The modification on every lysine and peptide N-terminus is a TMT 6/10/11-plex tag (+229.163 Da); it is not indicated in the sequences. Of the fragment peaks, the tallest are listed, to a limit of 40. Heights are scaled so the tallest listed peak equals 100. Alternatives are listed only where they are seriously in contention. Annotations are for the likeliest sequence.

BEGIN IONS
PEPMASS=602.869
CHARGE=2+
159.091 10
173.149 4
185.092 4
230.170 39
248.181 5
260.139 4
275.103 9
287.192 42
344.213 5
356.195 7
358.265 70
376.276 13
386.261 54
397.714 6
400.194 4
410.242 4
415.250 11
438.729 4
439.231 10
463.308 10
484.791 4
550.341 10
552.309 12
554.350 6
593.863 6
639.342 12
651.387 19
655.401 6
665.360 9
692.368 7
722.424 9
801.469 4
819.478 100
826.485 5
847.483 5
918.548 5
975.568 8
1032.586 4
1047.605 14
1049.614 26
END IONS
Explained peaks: y1 at 376.276 | y2 at 463.308 | y3 at 550.341 | y4 at 651.387 | y5 at 722.424 | y6 at 819.478 | y6++ at 410.242 | y7 at 918.548 | b1 at 287.192 | b2 at 386.261 | b4 at 554.350 | b5 at 655.401 | y6-H2O at 801.469 | a2 at 358.265 | p-H2O++ at 593.863 | cleaved tag at 230.170
Matches: {"GVPATSSK": "99%"}
Modifications: only the fixed ones | Matched intensity: 67% | Precursor neutral mass: 1203.723 Da | Residues whose order the peaks leave open: none

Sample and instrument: Organism(s): Canis lupus familiaris. Conditions of this sample: strain: MDCK-II. The proteins were cleaved with trypsin. The measurements were made on Orbitrap Fusion Lumos.